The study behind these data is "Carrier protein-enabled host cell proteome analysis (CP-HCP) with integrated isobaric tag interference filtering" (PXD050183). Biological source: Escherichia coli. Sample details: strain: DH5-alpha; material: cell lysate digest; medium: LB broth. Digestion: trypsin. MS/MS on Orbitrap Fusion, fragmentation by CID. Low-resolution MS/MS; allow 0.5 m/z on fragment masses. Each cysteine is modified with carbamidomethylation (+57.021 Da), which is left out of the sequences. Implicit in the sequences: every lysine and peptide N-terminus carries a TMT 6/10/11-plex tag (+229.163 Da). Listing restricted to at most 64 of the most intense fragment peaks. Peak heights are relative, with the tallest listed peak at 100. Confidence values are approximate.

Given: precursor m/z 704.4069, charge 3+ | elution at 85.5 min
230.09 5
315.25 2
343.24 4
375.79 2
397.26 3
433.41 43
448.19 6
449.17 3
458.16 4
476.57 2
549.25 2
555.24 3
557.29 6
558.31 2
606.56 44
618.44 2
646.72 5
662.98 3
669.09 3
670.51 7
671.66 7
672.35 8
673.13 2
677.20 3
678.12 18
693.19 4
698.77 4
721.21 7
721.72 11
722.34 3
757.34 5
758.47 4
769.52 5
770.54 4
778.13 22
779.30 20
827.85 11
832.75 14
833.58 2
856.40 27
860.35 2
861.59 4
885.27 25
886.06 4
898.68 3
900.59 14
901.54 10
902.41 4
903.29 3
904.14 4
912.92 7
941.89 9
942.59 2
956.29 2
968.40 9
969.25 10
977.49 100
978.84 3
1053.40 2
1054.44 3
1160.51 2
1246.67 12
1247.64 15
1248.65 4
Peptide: YKDSGSDMVLVGLLR
Reliability: very strong, 99%
Mods: only the fixed ones; Molecular formula: C88[13C]8H161N21[15N]2O27S; Calculated monoisotopic mass: 2110.1862 Da; Precursor mass error: +6.0 ppm; Cleavages seen: 9 of 14; Source protein: Hypoxanthine phosphoribosyltransferase (hpt, P0A9M2); Protein's organism: Escherichia coli; Measured neutral mass: 2110.199 Da; Stretches of unproven order: Y1-K2, S4-D7
Explained peaks: [(458.16, "y(4)"), (557.29, "y(5)"), (670.51, "y(6)"), (769.52, "y(7)"), (900.59, "y(8)"), (1246.67, "y(12)"), (375.79, "b(2)(2+)"), (433.41, "b(3)(2+)"), (606.56, "b(7)(2+)"), (721.72, "b(9)(2+)"), (778.13, "b(10)(2+)"), (827.85, "b(11)(2+)"), (856.40, "b(12)(2+)"), (969.25, "b(14)(2+)"), (558.31, "y(5) isotope"), (901.54, "y(8) isotope")]